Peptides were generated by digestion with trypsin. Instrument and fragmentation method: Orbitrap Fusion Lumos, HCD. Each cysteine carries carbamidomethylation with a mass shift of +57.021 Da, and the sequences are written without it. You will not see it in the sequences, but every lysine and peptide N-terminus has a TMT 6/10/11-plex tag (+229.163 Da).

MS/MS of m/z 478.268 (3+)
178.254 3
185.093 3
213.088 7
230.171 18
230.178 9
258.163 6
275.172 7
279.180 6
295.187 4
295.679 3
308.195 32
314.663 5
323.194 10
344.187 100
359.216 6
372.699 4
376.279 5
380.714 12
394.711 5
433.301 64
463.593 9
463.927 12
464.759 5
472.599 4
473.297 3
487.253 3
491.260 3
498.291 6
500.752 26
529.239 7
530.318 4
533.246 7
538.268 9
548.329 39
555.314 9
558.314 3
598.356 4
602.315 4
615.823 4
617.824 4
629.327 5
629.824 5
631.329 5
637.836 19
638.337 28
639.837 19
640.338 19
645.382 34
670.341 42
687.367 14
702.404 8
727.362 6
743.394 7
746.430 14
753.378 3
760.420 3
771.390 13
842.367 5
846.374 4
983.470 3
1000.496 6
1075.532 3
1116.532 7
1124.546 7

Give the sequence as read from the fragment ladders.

The precursor's neutral mass is 1431.782 Da, given m/z 478.268 and charge 3+.

The y ladder begins at 19.018 (water plus a proton) and is read from the C-terminus:
y1 376.279: +357.261 = K(+229.16)
y2 433.301: +57.022 = G
y3 548.329: +115.028 = D
y4 645.382: +97.053 = P
y5 746.430: +101.048 = T
From the last y ion up to MH+: 686.36 = an open gap

Take a proton (1.007) as the start and read the b series from the N-terminus:
b1 359.216: +358.209 = E with the terminal +229.16
b 687.367: +328.151 = an open gap
b 1000.496: +313.129 = an open gap
Last b ion to MH+ minus water: 414.28 = maybe G + K(+229.16); order not shown

So far the sequence reads E[328.151]TPDGK, with masses in place of the unread parts.

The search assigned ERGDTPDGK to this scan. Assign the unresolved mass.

The gap of 328.151 is RGD, calculated 328.150.
Whole peptide: calculated 1431.772 Da, measured 1431.782.

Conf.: 99%
Interpreted peaks: b4++ 344.187 | y2+ 433.301 | b4-NH3+ 670.341 | y3+ 548.329 | y4+ 645.382 | b7++ 500.752 | cleaved tag 230.171 | y5+ 746.430 | b4+ 687.367 | b5-NH3+ 771.390 | y4++ 323.194 | b3-NH3+ 555.314 | internal PD 213.088 | b2-NH3+ 498.291 | b2++ 258.163 | b7+ 1000.496 | b1+ 359.216 | y1+ 376.279 | b5++ 394.711 | y3-H2O+ 530.318 | b7-NH3+ 983.470 | internal PD-CO 185.093